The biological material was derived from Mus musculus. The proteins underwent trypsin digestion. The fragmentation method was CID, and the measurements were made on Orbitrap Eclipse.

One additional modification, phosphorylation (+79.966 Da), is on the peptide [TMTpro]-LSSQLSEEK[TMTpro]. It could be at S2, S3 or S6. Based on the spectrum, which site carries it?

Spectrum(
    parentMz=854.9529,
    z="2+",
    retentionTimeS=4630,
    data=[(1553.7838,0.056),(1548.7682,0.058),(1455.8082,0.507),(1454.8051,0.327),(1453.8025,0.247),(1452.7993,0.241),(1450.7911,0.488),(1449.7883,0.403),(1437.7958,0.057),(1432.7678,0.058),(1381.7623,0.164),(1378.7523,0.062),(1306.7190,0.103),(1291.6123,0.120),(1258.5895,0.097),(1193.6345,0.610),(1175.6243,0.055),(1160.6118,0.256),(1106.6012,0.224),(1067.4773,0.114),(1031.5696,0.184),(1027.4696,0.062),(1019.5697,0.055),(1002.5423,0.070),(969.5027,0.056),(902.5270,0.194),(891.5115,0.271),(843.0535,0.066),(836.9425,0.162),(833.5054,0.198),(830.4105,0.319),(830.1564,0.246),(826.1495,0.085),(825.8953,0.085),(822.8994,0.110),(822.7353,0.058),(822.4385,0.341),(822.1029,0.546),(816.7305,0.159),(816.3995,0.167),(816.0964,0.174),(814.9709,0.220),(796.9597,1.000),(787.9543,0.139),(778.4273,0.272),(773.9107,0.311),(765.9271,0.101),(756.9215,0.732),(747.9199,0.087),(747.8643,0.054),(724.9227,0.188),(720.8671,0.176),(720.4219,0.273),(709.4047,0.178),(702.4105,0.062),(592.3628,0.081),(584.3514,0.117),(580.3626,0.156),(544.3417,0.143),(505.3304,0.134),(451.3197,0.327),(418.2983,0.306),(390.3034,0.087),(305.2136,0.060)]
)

Site: S6. Peptide: [TMTpro]-LSSQLS[Phospho]EEK[TMTpro]. With the modification on S6 there is a fit to b3 at 592.3628, b4 at 720.4219 and b5 at 833.5054; with it on S3 there is not. The ion evidence from b2 at 505.3304, b4 at 720.4219 and b5 at 833.5054 matches a modified S6 and not a modification on S2.

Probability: 99%
Marked peaks:
tag ion 305.2136
a1 390.3034
b1 418.2983
y1 451.3197
b2 505.3304
y2 580.3626
b3 592.3628
b4-H2O 702.4105
y3 709.4047
b4 720.4219
y4-H3PO4 778.4273
b5 833.5054
y5-H3PO4 891.5115
b6-H3PO4 902.5270
y6-H3PO4 1019.5697
b7-H3PO4 1031.5696
y7-H3PO4 1106.6012
b8-H3PO4 1160.6118
y8-H3PO4 1193.6345
b8 1258.5895
y8 1291.6123